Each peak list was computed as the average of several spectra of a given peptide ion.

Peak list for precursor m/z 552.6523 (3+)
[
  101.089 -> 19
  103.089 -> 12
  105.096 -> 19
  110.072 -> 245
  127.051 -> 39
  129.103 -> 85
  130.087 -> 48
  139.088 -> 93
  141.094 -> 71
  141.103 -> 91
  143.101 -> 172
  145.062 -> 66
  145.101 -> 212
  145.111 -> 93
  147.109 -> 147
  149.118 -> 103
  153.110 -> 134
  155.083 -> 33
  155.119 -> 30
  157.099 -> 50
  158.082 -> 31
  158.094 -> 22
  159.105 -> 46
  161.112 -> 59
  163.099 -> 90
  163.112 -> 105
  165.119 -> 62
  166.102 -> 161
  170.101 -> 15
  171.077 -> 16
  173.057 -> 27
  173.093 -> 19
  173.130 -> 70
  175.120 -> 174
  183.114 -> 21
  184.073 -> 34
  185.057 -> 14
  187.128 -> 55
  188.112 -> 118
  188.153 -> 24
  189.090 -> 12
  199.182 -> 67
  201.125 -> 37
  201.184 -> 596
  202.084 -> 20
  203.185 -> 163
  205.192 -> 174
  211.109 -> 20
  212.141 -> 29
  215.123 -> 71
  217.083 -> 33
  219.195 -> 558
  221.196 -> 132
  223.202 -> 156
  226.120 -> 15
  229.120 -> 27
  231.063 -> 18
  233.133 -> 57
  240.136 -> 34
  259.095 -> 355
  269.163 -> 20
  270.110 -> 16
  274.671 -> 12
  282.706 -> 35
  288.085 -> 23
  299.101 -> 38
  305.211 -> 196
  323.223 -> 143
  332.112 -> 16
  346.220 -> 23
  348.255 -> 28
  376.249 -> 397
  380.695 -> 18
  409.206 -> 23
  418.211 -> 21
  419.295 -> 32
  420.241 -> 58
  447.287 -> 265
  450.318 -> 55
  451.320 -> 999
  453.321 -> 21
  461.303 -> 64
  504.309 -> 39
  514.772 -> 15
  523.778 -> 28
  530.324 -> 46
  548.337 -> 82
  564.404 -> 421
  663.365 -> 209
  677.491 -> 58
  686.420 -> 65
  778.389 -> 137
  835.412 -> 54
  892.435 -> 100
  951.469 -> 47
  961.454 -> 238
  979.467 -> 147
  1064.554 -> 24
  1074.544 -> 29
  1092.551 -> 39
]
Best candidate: (itraq8)-AATDN(deam)GGSLIK(itraq8)
Confidence: firm
Other contenders: n/a
Modifications: an iTRAQ 8-plex tag on the N-terminus, deamidation on N5 and an iTRAQ 8-plex tag on K11; Explained intensity: 38%; Species: Escherichia coli; Order taken from the database: none
Fragment ions:
  451.320 y1+
  564.404 y2+
  376.249 b1+
  447.287 b2+
  961.454 b8-H2O+
  663.365 b4+
  305.211 whole tag
  979.467 b8+
  778.389 b5+
  892.435 b7+
  548.337 b3+
  677.491 y3+
  835.412 b6+
  951.469 a8+
  530.324 b3-H2O+
  1092.551 b9+
  282.706 y2++
  184.073 int GGS-H2O
  419.295 a2+
  1074.544 b9-H2O+
  348.255 a1+
  1064.554 a9+
  288.085 int DN(deam)G
  202.084 int GGS
  332.112 int TDN(deam)

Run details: Species: Escherichia coli. Acquired with HCD fragmentation.